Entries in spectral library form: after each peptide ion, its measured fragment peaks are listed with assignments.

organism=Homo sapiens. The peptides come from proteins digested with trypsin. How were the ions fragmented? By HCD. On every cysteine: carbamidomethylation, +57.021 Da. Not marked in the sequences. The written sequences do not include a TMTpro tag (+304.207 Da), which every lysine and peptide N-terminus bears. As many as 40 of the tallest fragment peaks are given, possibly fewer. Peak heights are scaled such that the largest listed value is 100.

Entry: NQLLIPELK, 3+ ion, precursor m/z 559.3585
mz=971.466 int=11
mz=886.569 int=4 b5
mz=838.425 int=3
mz=790.498 int=37 y4
mz=773.483 int=41 b4
mz=769.407 int=4
mz=745.487 int=6 a4
mz=693.445 int=15 y3
mz=675.434 int=4 y3-H2O
mz=660.400 int=54 b3
mz=632.407 int=9 a3
mz=626.396 int=4
mz=622.337 int=30
mz=564.404 int=39 y2
mz=547.316 int=52 b2
mz=527.328 int=5
mz=519.322 int=4 a2
mz=507.311 int=3
mz=451.321 int=35 y1
mz=436.286 int=7
mz=419.258 int=10 b1
mz=406.263 int=3
mz=395.754 int=9 y4^2
mz=345.159 int=5
mz=330.704 int=4
mz=328.131 int=3
mz=305.215 int=8 whole tag
mz=274.162 int=9
mz=260.164 int=3
mz=246.091 int=3
mz=235.107 int=3
mz=230.171 int=4
mz=227.102 int=18 internal PE
mz=214.118 int=11
mz=199.107 int=14 internal PE-CO
mz=175.119 int=3
mz=159.091 int=7
mz=136.075 int=10
mz=120.081 int=100
mz=110.071 int=9
Reliability: 99%

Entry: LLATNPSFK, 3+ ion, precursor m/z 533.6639
mz=817.510 int=38 b5
mz=799.500 int=9 b5-H2O
mz=789.516 int=7 a5
mz=782.474 int=34 y4
mz=772.489 int=6
mz=728.461 int=4
mz=720.495 int=6
mz=703.468 int=34 b4
mz=695.405 int=15
mz=685.424 int=57 y3
mz=675.472 int=4 a4
mz=667.410 int=8 y3-H2O
mz=659.435 int=7
mz=602.420 int=76 b3
mz=598.389 int=79 y2
mz=574.426 int=6 a3
mz=531.383 int=100 b2
mz=503.387 int=6 a2
mz=451.321 int=85 y1
mz=431.736 int=9
mz=418.300 int=81 b1
mz=391.741 int=18 y4^2
mz=390.305 int=18 a1
mz=388.289 int=9
mz=343.234 int=5
mz=329.235 int=4
mz=305.216 int=20 whole tag
mz=265.082 int=11
mz=237.087 int=4
mz=230.171 int=13
mz=216.098 int=7 internal TN
mz=207.112 int=4
mz=198.087 int=5 internal TN-H2O
mz=195.076 int=4
mz=185.092 int=23 internal PS
mz=167.081 int=15 internal PS-H2O
mz=157.097 int=29 internal PS-CO
mz=155.081 int=6
mz=139.086 int=7
mz=120.081 int=29 imm. F
Reliability: 99%

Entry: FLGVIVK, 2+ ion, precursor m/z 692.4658
mz=1227.799 int=36
mz=1226.796 int=29
mz=1223.787 int=45
mz=1222.788 int=35
mz=1221.799 int=11
mz=1079.719 int=10
mz=1050.582 int=8
mz=933.609 int=40 b6
mz=932.647 int=29 y6
mz=844.421 int=13
mz=834.542 int=67 b5
mz=819.563 int=37 y5
mz=774.468 int=23
mz=762.541 int=14 y4
mz=721.458 int=87 b4
mz=719.419 int=8
mz=703.431 int=15
mz=675.440 int=11
mz=663.474 int=49 y3
mz=622.389 int=68 b3
mz=590.348 int=9
mz=582.363 int=11
mz=565.368 int=40 b2
mz=550.390 int=56 y2
mz=537.374 int=9 a2
mz=457.268 int=11
mz=452.285 int=84 b1
mz=451.321 int=100 y1
mz=424.290 int=32 a1
mz=388.289 int=13
mz=360.214 int=8
mz=305.216 int=40 whole tag
mz=233.180 int=17
mz=232.178 int=8
mz=230.171 int=33
mz=175.119 int=11
mz=147.076 int=8
mz=136.076 int=14
mz=120.081 int=53 imm. F
mz=110.071 int=37
Reliability: 99%

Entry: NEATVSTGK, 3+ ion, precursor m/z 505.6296
mz=888.474 int=8 b6-H2O
mz=819.455 int=8 b5
mz=720.387 int=84 b4
mz=702.377 int=90 b4-H2O
mz=696.424 int=50 y4
mz=692.392 int=13 a4
mz=678.413 int=5 y4-H2O
mz=676.357 int=16
mz=660.403 int=39
mz=619.339 int=81 b3
mz=609.393 int=33 y3
mz=592.346 int=15
mz=591.336 int=9
mz=548.303 int=93 b2
mz=520.308 int=10 a2
mz=508.345 int=100 y2
mz=473.783 int=5
mz=451.323 int=35 y1
mz=435.738 int=5
mz=419.260 int=28 b1
mz=388.290 int=5
mz=387.229 int=11
mz=360.698 int=14
mz=351.693 int=16
mz=343.180 int=6
mz=330.705 int=17
mz=310.174 int=6
mz=305.218 int=12 whole tag
mz=274.655 int=8
mz=270.144 int=8
mz=243.145 int=19
mz=230.173 int=12
mz=199.155 int=6
mz=189.087 int=7 internal ST
mz=173.129 int=10
mz=171.077 int=7 internal ST-H2O
mz=161.092 int=14 internal ST-CO
mz=159.076 int=7 internal TG
mz=143.081 int=7
mz=116.071 int=10
Reliability: 99%

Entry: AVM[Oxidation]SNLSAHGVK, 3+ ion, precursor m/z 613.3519
mz=1094.583 int=8 b8
mz=1030.584 int=12 b8-CH4SO
mz=1023.546 int=8 b7
mz=1012.575 int=7
mz=959.546 int=13 b7-CH4SO
mz=902.536 int=14 y6
mz=872.519 int=9 b6-CH4SO
mz=839.481 int=7
mz=823.429 int=18 b5
mz=815.507 int=12 y5
mz=809.464 int=8
mz=807.458 int=12
mz=806.960 int=9
mz=759.431 int=24 b5-CH4SO
mz=744.468 int=32 y4
mz=709.389 int=7 b4
mz=653.356 int=6
mz=645.390 int=6 b4-CH4SO
mz=622.355 int=18 b3
mz=607.409 int=90 y3
mz=592.020 int=13 p-CH4SO^3
mz=584.327 int=7
mz=580.363 int=6
mz=558.358 int=8 b3-CH4SO
mz=550.389 int=19 y2
mz=475.320 int=36 b2
mz=468.760 int=7
mz=451.320 int=51 y1
mz=447.326 int=22 a2
mz=376.252 int=19 b1
mz=372.738 int=35 y4^2
mz=348.257 int=5 a1
mz=311.681 int=19
mz=305.215 int=10 whole tag
mz=230.171 int=10
mz=209.103 int=6 internal AH
mz=195.087 int=11 internal HG
mz=181.108 int=6 internal AH-CO
mz=136.075 int=9
mz=110.071 int=100 imm. H
Reliability: 99%